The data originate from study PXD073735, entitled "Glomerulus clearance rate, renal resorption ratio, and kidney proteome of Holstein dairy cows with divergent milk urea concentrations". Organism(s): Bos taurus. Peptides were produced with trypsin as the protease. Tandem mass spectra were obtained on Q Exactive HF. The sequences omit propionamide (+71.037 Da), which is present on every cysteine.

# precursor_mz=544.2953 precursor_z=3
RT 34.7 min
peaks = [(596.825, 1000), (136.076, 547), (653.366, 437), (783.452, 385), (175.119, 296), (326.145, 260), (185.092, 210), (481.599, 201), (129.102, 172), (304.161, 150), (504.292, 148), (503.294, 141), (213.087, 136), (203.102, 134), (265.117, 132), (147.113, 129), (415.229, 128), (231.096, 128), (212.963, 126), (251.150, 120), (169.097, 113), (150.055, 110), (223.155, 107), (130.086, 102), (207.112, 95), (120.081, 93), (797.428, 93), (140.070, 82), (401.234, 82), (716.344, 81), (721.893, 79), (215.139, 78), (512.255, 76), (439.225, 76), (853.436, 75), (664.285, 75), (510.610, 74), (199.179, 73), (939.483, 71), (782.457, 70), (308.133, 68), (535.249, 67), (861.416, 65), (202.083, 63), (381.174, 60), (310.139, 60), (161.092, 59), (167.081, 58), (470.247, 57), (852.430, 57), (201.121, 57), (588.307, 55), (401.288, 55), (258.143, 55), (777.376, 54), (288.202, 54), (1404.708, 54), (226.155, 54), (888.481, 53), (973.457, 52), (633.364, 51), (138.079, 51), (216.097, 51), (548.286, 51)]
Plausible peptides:
  TSHLPRPPQALEER 0.90
Molecular formula: C70H115N23O22 | Calculated mass: 1629.8587 Da | Precursor mass error: +3.3 ppm | Bond coverage: 7 of 13 | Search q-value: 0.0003 | Protein match: Indoleamine 2,3-dioxygenase 2 (IDO2, E1BPE1) | Taxon: Bos taurus | Measured neutral mass: 1629.864 Da | Order not shown by the fragments: P5-R6, P7-E12
Fragment matches: 161.092: a2+; 175.119: y1+; 304.161: y2+; 308.133: b3-H2O+; 326.145: b3+; 439.225: b4+; 470.247: y8++; 481.599: y12+++; 510.610: y13+++; 588.307: y10-NH3++; 596.825: y10++; 653.366: y11++; 721.893: y12++; 939.483: y8+